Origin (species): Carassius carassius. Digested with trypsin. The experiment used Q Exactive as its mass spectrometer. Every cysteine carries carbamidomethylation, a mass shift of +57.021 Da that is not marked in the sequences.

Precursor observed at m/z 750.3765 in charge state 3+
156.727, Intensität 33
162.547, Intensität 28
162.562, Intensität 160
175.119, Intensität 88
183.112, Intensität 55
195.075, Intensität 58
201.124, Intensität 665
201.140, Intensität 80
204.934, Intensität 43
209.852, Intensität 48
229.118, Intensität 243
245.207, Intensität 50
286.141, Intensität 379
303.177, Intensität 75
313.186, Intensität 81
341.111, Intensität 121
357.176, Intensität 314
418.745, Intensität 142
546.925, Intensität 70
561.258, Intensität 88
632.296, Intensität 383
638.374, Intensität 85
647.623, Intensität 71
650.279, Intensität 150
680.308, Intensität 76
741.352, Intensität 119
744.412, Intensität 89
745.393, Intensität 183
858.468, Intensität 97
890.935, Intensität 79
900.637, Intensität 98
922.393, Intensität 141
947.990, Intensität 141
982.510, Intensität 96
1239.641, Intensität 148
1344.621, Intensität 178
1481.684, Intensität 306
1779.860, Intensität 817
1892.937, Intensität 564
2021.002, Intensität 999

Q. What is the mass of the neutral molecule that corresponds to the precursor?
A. 2248.108 Da [(m/z − 1.00728) × 3].

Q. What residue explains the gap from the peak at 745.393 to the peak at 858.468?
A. They sit 113.075 apart, and that matches leucine or isoleucine (L/I) (residue mass 113.084).

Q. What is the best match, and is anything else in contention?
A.
#1 DLGAIAQVHAENGDIIAEEQR (prob. 0.99)

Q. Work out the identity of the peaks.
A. {"175.119": "y1", "201.124": "a2", "229.118": "b2", "286.141": "b3", "303.177": "y2", "313.186": "int(IAQ)", "357.176": "b4", "561.258": "y4", "632.296": "y5", "741.352": "y13++", "745.393": "y6", "858.468": "y7", "982.510": "y18++", "1344.621": "y12", "1481.684": "y13", "1779.860": "y16", "1892.937": "y17", "2021.002": "y19"}

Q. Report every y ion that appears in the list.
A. y1, y2, y4, y5, y6, y7, y12, y13, y16, y17, y18 and y19.